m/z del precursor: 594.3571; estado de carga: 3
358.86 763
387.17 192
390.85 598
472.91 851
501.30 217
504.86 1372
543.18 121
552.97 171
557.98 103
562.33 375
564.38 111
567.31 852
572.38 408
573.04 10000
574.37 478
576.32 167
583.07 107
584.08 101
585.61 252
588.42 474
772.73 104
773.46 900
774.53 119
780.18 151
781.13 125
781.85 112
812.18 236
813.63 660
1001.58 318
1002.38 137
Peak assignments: 390.85 (y4^2), 501.30 (b5^2), 504.86 (y6^2), 562.33 (y7^2), 588.42 (parent-18^3), 773.46 (b3), 774.53 (b3 13C), 1001.58 (b5)
Peptide candidates:
* [TMT6plex]-K[TMT6plex]ADIDM[Oxidation]TK[TMT6plex]R, 0.98
PTMs: a TMT 6/10/11-plex tag on the N-terminus, a TMT 6/10/11-plex tag on K1, oxidation on M6 and a TMT 6/10/11-plex tag on K8
Theoretical neutral mass: 1780.0485 Da
Precursor error: +0.5 ppm
Matched intensity: 21%
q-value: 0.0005
Source protein: 40S ribosomal protein S18 (PAPYR_10026, A0ABQ8U6V7)
Position in protein: 103-111
Neutral mass: 1780.049 Da

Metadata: The origin of the sample is Paratrimastix pyriformis. Recorded for this sample: material: cells; tmt channels: differential centrifugation subcellular fractions (LOPIT). Protein cleavage by trypsin. Peptides were fragmented with CID and the spectra were recorded on Orbitrap Fusion. The fragment scans are low resolution (about ±0.5 m/z).